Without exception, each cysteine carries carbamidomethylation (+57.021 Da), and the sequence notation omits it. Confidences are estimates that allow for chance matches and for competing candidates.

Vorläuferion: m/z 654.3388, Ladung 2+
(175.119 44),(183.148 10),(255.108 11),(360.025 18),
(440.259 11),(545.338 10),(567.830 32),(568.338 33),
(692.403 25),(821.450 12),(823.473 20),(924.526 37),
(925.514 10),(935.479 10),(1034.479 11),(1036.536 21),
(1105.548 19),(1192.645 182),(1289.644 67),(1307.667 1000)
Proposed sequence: DRTNEFISAVR - 99%
PTMs: none
Molecular formula: C55H90N18O19
Monoisotopic mass: 1306.6630 Da
Intensity explained: 84%
Precursor neutral mass: 1306.663 Da
Order not shown by the fragments: I7-A9
Identified fragments:
175.119,y1
255.108,b2-NH3
545.338,y5
692.403,y6
821.450,y7
935.479,y8
1034.479,b9
1036.536,y9
1192.645,y10
1307.667,prec

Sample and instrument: Species listed for the study: Spodoptera frugiperda and Trichoplusia ni. The sample: strain: High Five; material: cells; extract: tryptic peptides, high pH reversed-phase prefractionated; method: MaxQuant Andromeda peak list, HCD FTMS. Digestion of the proteins employed trypsin. The software merged each recognised isotope cluster into one peak at charge 1.